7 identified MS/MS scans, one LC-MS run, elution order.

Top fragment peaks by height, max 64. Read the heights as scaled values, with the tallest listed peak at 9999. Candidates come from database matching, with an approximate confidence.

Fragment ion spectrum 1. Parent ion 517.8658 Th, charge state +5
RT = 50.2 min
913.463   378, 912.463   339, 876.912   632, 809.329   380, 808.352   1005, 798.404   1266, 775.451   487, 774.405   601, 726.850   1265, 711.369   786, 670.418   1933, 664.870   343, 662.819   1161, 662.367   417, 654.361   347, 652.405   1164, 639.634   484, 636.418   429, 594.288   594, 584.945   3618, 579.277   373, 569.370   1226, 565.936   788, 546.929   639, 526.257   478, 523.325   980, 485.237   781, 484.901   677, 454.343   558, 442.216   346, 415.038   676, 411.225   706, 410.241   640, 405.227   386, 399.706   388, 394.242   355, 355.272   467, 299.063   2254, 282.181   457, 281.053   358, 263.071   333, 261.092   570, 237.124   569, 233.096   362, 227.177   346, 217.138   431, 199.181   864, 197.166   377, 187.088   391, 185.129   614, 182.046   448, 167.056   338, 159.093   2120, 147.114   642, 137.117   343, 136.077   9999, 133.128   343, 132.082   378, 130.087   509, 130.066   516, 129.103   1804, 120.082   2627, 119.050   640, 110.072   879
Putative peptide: KIIVDTYGGWGAHGGGAFSGKDYTK [very strong]
Share of listed intensity explained: 68% | Measured neutral mass: 2584.293 Da | Residues the ladder does not order: K1-I3, G11-A12, G14-F18, G20-K21, Y23-T24
Annotated peaks: y1 (147.114), y3 (411.225), y4 (526.257), y6 (711.369), y7 (798.404), y7²⁺ (399.706), y12²⁺ (594.288), y13²⁺ (662.819), y13³⁺ (442.216), y15²⁺ (726.850), y15³⁺ (484.901), y16³⁺ (546.929), y17³⁺ (565.936), y18²⁺ (876.912), y18³⁺ (584.945), b3 (355.272), b4 (454.343), b5 (569.370), b6 (670.418), y1-H2O (129.103), y1-NH3 (130.087), b6-H2O (652.405), int II-CO (199.181), int II (227.177), immonium H (110.072), immonium F (120.082), immonium Y (136.077), immonium W (159.093), y15³⁺ iso1 (485.237)

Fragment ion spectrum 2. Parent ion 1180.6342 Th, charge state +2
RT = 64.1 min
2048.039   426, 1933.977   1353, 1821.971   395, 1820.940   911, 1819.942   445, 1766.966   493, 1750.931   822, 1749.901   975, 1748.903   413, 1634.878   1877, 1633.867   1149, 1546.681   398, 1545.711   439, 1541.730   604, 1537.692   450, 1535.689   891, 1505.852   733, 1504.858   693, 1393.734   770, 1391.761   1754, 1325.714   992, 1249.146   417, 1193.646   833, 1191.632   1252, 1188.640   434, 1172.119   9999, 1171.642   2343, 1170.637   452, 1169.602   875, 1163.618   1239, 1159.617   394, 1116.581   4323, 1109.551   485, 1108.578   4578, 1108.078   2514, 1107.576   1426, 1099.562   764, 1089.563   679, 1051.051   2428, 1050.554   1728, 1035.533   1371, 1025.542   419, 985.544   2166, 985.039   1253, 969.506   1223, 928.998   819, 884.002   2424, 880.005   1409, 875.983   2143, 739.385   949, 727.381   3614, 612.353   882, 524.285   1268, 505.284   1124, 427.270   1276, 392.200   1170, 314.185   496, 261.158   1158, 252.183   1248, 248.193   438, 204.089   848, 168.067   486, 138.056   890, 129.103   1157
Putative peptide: KGQLNADEISLRPAQSFLMNK [very strong]
Share of listed intensity explained: 72% | Measured neutral mass: 2359.254 Da | Residues the ladder does not order: G2-Q3, S10-L11, P13-Q15, S16-F17
Annotated peaks: y2 (261.158), y3 (392.200), y4 (505.284), y6 (739.385), y9 (1035.533), y10 (1191.632), y12 (1391.761), y13 (1504.858), y14 (1633.867), y15 (1748.903), y16 (1819.942), y17 (1933.977), y20²⁺ (1116.581), b3 (314.185), b4 (427.270), b6 (612.353), b7 (727.381), b9 (969.506), b11 (1169.602), b12 (1325.714), b18²⁺ (985.039), b19²⁺ (1050.554), b20²⁺ (1107.576), y1-H2O (129.103), y20-NH3²⁺ (1108.078), b5-NH3 (524.285), p-H2O²⁺ (1171.642), p-NH3²⁺ (1172.119), b18²⁺ iso1 (985.544), b19²⁺ iso1 (1051.051), y20-NH3²⁺ iso1 (1108.578), y13 iso1 (1505.852), y14 iso1 (1634.878), y16 iso1 (1820.940)

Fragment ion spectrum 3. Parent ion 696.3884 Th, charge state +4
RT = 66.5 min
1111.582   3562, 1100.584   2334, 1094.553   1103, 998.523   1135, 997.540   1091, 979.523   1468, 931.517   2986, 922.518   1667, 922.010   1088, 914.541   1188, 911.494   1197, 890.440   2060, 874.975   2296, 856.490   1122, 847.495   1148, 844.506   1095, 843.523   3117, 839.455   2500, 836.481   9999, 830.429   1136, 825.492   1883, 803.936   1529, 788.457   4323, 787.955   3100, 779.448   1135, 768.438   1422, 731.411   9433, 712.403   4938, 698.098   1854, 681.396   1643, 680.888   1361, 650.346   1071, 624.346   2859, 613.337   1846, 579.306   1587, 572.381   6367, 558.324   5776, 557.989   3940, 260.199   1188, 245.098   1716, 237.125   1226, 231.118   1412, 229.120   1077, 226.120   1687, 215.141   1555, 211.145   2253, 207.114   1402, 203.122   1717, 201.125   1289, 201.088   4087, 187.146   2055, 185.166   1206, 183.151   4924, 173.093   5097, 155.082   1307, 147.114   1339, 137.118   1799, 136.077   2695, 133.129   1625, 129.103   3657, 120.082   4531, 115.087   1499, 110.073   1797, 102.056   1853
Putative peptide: AENGKLVIN[Deamidated]GNPITIFQERDPSKIK [strong]
Share of listed intensity explained: 68% | Measured neutral mass: 2781.524 Da | Residues the ladder does not order: A1-E2, N3-L6, F16-D20, P21-K23
Annotated peaks: y1 (147.114), y2 (260.199), y5 (572.381), y10²⁺ (624.346), y11²⁺ (680.888), y12²⁺ (731.411), y13²⁺ (787.955), y14²⁺ (836.481), y14³⁺ (557.989), y16²⁺ (922.010), y17²⁺ (979.523), b2 (201.088), b6 (613.337), b7 (712.403), b8 (825.492), b10 (997.540), b11 (1111.582), b15²⁺ (768.438), y1-H2O (129.103), y13-NH3²⁺ (779.448), b11-NH3 (1094.553), a2 (173.093), int PI-CO (183.151), int IT-CO (187.146), int IN[Deamidated]-CO (201.125), int PI (211.145), int IT (215.141), int IN[Deamidated] (229.120), immonium E (102.056), immonium F (120.082), y14³⁺ iso1 (558.324), y11²⁺ iso1 (681.396), y13²⁺ iso1 (788.457), y16²⁺ iso1 (922.518)

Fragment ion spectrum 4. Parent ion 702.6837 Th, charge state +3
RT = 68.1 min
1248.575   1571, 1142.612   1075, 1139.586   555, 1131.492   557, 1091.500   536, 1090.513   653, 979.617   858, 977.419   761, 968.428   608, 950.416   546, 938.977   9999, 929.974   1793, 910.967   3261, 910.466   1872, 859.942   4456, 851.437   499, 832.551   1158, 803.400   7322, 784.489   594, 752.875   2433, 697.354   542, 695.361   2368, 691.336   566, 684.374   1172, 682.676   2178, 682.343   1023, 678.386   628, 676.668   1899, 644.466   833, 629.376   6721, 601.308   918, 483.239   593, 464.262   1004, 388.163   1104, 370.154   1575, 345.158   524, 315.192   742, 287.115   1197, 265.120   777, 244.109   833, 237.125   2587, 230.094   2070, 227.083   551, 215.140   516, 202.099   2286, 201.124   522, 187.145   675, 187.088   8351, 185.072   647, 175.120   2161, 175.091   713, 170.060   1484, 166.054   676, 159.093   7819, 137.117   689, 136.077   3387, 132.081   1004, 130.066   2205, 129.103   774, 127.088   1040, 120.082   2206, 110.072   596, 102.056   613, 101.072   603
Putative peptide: [Carbamyl]-WGTLTDC[Carbamidomethyl]VVMRDPQTKR [very strong]
Share of listed intensity explained: 55% | Measured neutral mass: 2105.029 Da | Residues the ladder does not order: C7-D12, P13-K16
Annotated peaks: y1 (175.120), y5 (629.376), y5²⁺ (315.192), y11²⁺ (695.361), y12²⁺ (752.875), y13²⁺ (803.400), y14²⁺ (859.942), y15²⁺ (910.466), y16²⁺ (938.977), b1 (230.094), b2 (287.115), b3 (388.163), y16-H2O²⁺ (929.974), b3-H2O (370.154), b4-H2O (483.239), a1 (202.099), int TL-CO (187.145), int TL (215.140), immonium Q (101.072), immonium W (159.093), y15²⁺ iso1 (910.967)

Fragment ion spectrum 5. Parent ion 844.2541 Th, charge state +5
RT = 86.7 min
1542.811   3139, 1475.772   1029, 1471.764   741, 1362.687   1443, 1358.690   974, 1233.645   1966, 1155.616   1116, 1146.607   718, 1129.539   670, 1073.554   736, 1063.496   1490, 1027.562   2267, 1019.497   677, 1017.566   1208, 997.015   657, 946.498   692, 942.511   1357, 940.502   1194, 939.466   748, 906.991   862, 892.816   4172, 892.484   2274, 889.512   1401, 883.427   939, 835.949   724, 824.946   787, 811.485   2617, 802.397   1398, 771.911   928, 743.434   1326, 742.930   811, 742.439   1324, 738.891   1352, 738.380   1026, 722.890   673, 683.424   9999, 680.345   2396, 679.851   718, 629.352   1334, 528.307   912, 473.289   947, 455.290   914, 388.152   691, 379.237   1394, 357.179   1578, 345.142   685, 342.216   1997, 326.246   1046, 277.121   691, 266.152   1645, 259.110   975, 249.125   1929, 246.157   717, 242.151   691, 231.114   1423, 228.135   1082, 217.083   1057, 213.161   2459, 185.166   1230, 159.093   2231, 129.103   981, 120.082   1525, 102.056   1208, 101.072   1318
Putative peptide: INELTGIKESDTGLAPPALWDLAADKQTLQSEQPLQVAR [strong]
Share of listed intensity explained: 51% | Measured neutral mass: 4216.234 Da | Residues the ladder does not order: I1-N2, L4-G13, P16-L29, S31-E32, P34-L35, Q36-V37, A38-R39
Annotated peaks: y2 (246.157), y4 (473.289), y6 (683.424), y6²⁺ (342.216), y7 (811.485), y9 (1027.562), y10 (1155.616), y24³⁺ (892.484), b2 (228.135), b3 (357.179), b13 (1358.690), b13²⁺ (679.851), b14 (1471.764), b15 (1542.811), b15²⁺ (771.911), int GLA (242.151), int APP (266.152), int QSE (345.142), int LAPP (379.237), int PPALWD (680.345), immonium Q (101.072), immonium E (102.056), immonium W (159.093), y24³⁺ iso1 (892.816)

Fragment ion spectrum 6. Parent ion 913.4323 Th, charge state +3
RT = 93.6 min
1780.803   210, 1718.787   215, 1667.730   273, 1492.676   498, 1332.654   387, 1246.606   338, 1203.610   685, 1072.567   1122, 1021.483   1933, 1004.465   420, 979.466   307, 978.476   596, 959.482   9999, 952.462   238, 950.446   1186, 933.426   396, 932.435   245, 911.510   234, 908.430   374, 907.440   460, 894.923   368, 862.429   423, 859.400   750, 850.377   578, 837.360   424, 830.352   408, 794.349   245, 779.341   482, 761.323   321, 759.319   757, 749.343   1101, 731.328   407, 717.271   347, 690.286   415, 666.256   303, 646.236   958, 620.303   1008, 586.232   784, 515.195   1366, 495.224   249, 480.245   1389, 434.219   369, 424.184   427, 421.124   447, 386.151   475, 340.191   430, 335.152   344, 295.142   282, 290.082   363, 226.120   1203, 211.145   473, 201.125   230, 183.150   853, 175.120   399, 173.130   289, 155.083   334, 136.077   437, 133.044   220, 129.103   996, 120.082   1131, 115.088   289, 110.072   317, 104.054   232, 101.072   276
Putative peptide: [Carbamyl]-KC[Carbamidomethyl]GETAFIAPQC[Carbamidomethyl]EMIPIEWVC[Carbamidomethyl]R [very strong]
Share of listed intensity explained: 77% | Measured neutral mass: 2737.275 Da | Residues the ladder does not order: K1-A6, P10-Q11
Annotated peaks: y1 (175.120), y2 (335.152), y3 (434.219), y4 (620.303), y5 (749.343), y6 (862.429), y7 (959.482), y7²⁺ (480.245), y8 (1072.567), y9 (1203.610), y10 (1332.654), y11 (1492.676), y13²⁺ (859.400), y14²⁺ (894.923), b6 (690.286), b7 (837.360), b8 (950.446), b9 (1021.483), b11 (1246.606), y5-H2O (731.328), b8-H2O (932.435), b8-NH3 (933.426), b9-NH3 (1004.465), int IP-CO (183.150), int IP (211.145), int PQ (226.120), int C[Carbamidomethyl]E (290.082), int PIE (340.191), int PQC[Carbamidomethyl] (386.151), int C[Carbamidomethyl]EM (421.124), int PQC[Carbamidomethyl]E (515.195), int PQC[Carbamidomethyl]EM (646.236), int PQC[Carbamidomethyl]EMI (759.319), immonium Q (101.072), immonium M (104.054), immonium F (120.082), immonium C(cam) (133.044)

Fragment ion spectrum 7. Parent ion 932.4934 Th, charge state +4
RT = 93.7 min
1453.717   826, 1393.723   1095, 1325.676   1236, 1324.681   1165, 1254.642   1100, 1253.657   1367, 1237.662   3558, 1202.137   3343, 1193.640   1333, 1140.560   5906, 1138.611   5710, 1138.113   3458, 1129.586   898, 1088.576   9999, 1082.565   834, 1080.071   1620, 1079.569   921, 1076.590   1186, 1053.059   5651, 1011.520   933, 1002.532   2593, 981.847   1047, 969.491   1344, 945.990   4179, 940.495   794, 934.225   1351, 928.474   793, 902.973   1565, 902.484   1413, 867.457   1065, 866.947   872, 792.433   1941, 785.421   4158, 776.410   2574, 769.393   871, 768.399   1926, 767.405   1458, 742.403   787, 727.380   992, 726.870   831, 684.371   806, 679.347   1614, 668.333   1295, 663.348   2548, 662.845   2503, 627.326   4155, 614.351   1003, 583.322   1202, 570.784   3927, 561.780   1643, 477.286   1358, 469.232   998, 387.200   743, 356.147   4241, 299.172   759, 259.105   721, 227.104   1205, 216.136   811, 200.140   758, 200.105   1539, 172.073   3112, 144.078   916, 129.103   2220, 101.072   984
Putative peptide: [Carbamyl]-QSKPVTTPEEIAQVATISANGDKEIGNIISDAMKK [very strong]
Share of listed intensity explained: 85% | Measured neutral mass: 3725.944 Da | Residues the ladder does not order: P4-V5, P8-E9, S18-A19, N20-I25, G26-I28, S30-D31, A32-K35
Annotated peaks: y4 (477.286), y6 (679.347), y7 (792.433), y10 (1076.590), y16²⁺ (866.947), y18²⁺ (945.990), y19²⁺ (1002.532), y20²⁺ (1053.059), y21²⁺ (1088.576), y22²⁺ (1138.113), y23²⁺ (1202.137), y24²⁺ (1237.662), b1 (172.073), b2 (259.105), b3 (387.200), b5 (583.322), b6 (684.371), b7 (785.421), b9 (1011.520), b10 (1140.560), b10²⁺ (570.784), b11 (1253.657), b11²⁺ (627.326), b12 (1324.681), b12²⁺ (662.845), b13²⁺ (726.870), b14²⁺ (776.410), y1-H2O (129.103), y21-H2O²⁺ (1079.569), y21-NH3²⁺ (1080.071), y22-NH3²⁺ (1129.586), b7-H2O (767.405), b7-NH3 (768.399), b10-H2O²⁺ (561.780), a1 (144.078), int AQ (200.105), int SK (216.136), int PE (227.104), int AQV (299.172), int PEE (356.147), int PEEI (469.232), int PEEIAQ (668.333), immonium Q (101.072), b12²⁺ iso1 (663.348), y22²⁺ iso1 (1138.611), b12 iso1 (1325.676)

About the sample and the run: organism=Homo sapiens. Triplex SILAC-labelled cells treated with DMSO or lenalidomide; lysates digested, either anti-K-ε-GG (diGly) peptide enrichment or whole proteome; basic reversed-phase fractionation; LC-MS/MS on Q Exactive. Experimental condition: extract: whole proteome; method: triplex SILAC (light/medium/heavy), basic reversed-phase fractionation, Q Exactive; silac mix: light DMSO, medium lenalidomide 1 uM, heavy lenalidomide 10 uM; fraction: 16. Peptides were generated by digestion with trypsin. Fragmentation mode: HCD.